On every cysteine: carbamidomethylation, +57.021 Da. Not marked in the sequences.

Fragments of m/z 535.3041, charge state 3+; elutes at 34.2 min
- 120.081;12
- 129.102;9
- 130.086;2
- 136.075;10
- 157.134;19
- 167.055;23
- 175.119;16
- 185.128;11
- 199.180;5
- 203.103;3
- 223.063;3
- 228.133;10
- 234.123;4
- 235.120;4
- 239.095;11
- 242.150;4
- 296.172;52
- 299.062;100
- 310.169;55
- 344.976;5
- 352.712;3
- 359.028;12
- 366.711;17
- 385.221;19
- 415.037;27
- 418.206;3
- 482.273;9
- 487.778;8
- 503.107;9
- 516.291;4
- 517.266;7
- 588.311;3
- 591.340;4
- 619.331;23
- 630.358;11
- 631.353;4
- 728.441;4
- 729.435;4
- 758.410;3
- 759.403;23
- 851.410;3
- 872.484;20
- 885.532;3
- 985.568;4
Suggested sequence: RVEPHLIELVQDR
Probability: 0.99
Lower-ranked matches: n/a
Chemical formula: C70H118N22O21 | Monoisotopic mass: 1602.8842 Da | Share of listed intensity explained: 38% | Bond coverage: 8 of 12 | Protein: Penicillin-binding protein 1A (pbpY, A0A0H3C958) | Species: Caulobacter vibrioides | Precursor neutral mass: 1602.890 Da | Order not shown by the fragments: R1-E3, L9-V10, Q11-D12
Labelled peaks:
  175.119 y1
  418.206 y3
  630.358 y5
  759.403 y6
  872.484 y7
  985.568 y8
  385.221 b3
  482.273 b4
  619.331 b5
  310.169 b5 2+
  366.711 b6 2+
  487.778 b8 2+
  120.081 b2-NH3 2+
  591.340 a5

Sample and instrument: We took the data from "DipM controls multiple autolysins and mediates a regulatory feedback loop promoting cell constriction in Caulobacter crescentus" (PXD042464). Organism(s): Caulobacter vibrioides. Protease used: trypsin. Peptides were fragmented with HCD and the spectra were recorded on Q Exactive Plus.